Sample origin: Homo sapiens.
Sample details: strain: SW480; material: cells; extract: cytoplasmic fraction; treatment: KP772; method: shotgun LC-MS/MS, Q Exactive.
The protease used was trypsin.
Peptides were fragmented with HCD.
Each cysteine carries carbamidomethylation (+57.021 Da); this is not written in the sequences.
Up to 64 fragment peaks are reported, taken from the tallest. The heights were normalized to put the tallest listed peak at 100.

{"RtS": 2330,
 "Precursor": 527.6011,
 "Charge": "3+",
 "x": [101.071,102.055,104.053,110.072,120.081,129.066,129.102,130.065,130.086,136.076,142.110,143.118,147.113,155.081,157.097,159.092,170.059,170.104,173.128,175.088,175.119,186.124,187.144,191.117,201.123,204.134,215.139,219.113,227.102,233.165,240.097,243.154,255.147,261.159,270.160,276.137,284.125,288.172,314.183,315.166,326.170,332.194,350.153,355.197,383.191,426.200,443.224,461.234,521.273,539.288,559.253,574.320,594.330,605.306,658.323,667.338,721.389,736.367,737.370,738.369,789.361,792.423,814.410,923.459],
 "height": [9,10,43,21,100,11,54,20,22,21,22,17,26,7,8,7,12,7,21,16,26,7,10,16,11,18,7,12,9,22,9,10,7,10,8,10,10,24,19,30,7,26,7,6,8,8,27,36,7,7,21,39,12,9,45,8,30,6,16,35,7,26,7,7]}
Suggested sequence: M[+15.9949]KGPEVMAFIEQGK
Certainty: very strong, 99%
Formula: C69H113N17O21S2 | Mass error: +4.8 ppm | Cleavages seen: 10 of 13 | Protein: Tyrosine-protein kinase ZAP-70 (ZAP70, P43403) | Residues the ladder does not order: M1-K2, G3-E5
Peak assignments: Q immonium 101.071, E immonium 102.055, M immonium 104.053, F immonium 120.081, y1-H2O 129.102, y1-NH3 130.086, y1 147.113, int. GP 155.081, y2-H2O 186.124, int. AF-CO 191.117, y2 204.134, int. AF 219.113, int. PE 227.102, int. FI-CO 233.165, int. FI 261.159, b2 276.137, int. GPE 284.125, y3-H2O 314.183, y3-NH3 315.166, int. PEV 326.170, y3 332.194, int. MAF 350.153, int. GPEV 383.191, y4-H2O 443.224, y4 461.234, b5 559.253, y5 574.320, b6 658.323, y6 721.389, b7 789.361, y7 792.423, y8 923.459